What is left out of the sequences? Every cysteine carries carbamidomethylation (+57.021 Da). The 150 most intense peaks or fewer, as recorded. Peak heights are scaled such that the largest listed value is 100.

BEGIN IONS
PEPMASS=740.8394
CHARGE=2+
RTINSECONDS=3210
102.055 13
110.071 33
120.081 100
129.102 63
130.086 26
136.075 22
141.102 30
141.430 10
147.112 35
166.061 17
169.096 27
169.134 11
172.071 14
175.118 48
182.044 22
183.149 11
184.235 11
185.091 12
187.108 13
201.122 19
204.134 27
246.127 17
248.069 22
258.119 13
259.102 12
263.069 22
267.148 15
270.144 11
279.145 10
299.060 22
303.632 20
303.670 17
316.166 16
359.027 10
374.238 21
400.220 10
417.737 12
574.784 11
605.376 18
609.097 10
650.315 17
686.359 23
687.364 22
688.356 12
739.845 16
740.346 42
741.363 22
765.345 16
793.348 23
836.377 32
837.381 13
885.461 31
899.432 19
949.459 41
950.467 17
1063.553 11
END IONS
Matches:
* GNSCILADEM[Oxidation]GLGK (confidence 99%)
Calculated mass: 1479.6698 Da | Bonds covered: 9 of 13 | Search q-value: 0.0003 | Protein: Chromodomain-helicase-DNA-binding protein 1 (CHD1, O14646) | Position in protein: 499-512 | Species: Homo sapiens | Order taken from the database: G1-N2, C4-I5, E9-M10, G11-L12
Ions assigned:
102.055  immonium E
129.102  y1-H2O
130.086  y1-NH3
147.112  y1
172.071  b2
187.108  y2-NH3
204.134  y2
259.102  b3
374.238  y4
650.315  y6
765.345  y7
836.377  y8
837.381  y8 iso1
885.461  y9-CH4SO
949.459  y9
950.467  y9 iso1

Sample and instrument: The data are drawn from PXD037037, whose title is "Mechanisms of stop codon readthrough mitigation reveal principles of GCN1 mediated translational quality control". Organisms in this study: Caenorhabditis elegans and Homo sapiens. Proteolysis was carried out with trypsin. MS2 spectra: HCD, acquired on Q Exactive HF.